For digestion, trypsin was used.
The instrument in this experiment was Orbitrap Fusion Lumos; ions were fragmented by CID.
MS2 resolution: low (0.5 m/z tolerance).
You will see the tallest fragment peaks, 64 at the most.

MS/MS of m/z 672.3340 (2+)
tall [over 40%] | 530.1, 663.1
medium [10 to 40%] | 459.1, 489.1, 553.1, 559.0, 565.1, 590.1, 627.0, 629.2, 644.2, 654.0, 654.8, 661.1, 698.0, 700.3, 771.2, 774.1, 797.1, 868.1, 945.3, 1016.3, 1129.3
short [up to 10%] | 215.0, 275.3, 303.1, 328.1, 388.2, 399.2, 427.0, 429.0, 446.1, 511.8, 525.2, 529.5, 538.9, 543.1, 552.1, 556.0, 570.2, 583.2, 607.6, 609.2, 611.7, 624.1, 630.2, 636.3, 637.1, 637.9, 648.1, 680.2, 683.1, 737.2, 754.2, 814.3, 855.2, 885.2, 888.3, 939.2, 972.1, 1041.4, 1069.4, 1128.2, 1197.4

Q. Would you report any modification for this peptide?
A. Yes, list N-ethylmaleimide on C3.

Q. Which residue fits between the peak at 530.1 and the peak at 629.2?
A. The gap equals 99.1 and corresponds to valine (V), which has a residue mass of 99.1.

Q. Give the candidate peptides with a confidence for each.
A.
1. QSC(nem)EAAVAAIQK (confident)

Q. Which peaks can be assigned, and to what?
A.
y3 388.2
b3-NH3 427.0
y4 459.1
y5 530.1
b4-NH3 556.0
y10 2+ 565.1
b5-NH3 627.0
y6 629.2
y6 13C 630.2
b5 644.2
p-H2O 2+ 663.1
b6-NH3 698.0
y7 700.3
y8-NH3 754.2
y8 771.2
b7-NH3 797.1
b7 814.3
b8-NH3 868.1
b8 885.2
b9-NH3 939.2
a10 1041.4
b10 1069.4

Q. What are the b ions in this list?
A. b5, b7, b8 and b10.